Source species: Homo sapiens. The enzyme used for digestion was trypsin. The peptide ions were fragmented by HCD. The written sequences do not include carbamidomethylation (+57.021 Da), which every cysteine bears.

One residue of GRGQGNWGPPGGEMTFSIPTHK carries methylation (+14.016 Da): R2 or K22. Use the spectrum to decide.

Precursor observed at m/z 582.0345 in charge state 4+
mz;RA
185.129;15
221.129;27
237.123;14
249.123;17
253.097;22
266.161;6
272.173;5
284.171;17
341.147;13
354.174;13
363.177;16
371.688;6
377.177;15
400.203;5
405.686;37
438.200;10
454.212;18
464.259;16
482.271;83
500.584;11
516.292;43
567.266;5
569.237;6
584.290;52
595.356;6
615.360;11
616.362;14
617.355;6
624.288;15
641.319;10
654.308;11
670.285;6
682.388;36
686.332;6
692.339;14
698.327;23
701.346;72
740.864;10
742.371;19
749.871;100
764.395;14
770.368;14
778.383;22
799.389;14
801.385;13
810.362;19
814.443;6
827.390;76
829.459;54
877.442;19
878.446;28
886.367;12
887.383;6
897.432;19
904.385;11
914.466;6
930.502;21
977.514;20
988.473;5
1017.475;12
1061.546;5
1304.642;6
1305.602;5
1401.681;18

There is a fit between y4 at 482.271, y14²⁺ at 749.871 and b8 at 827.390 and R2, and none between y4 at 482.271, y14²⁺ at 749.871 and b8 at 827.390 and K22. Assigned site R2: GR[+14.0157]GQGNWGPPGGEMTFSIPTHK.

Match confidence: confident
Fragment annotation: 284.17 [y2 +HK] | 482.27 [y4 +PT] | 595.36 [y5 +I] | 682.39 [y6 +S] | 829.46 [y7 +F] | 930.50 [y8 +T] | 1061.55 [y9 +M] | 1401.68 [y13] | 701.35 [y13²⁺] | 749.87 [y14²⁺ +P] | 778.38 [y15²⁺ +G] | 584.29 [b6] | 770.37 [b7 +W] | 827.39 [b8 +G] | 266.16 [y2-H2O] | 464.26 [y4-H2O] | 692.34 [y13-H2O²⁺] | 740.86 [y14-H2O²⁺] | 567.27 [b6-NH3] | 377.18 [b7-NH3²⁺] | 810.36 [b8-NH3] | 405.69 [b8-NH3²⁺] | 454.21 [b9-NH3²⁺] | 742.37 [a7] | 221.13 [internal-TF-CO] | 249.12 [internal-TF] | 341.15 [internal-PGGE] | 438.20 [internal-PPGGE] | 569.24 [internal-PPGGEM]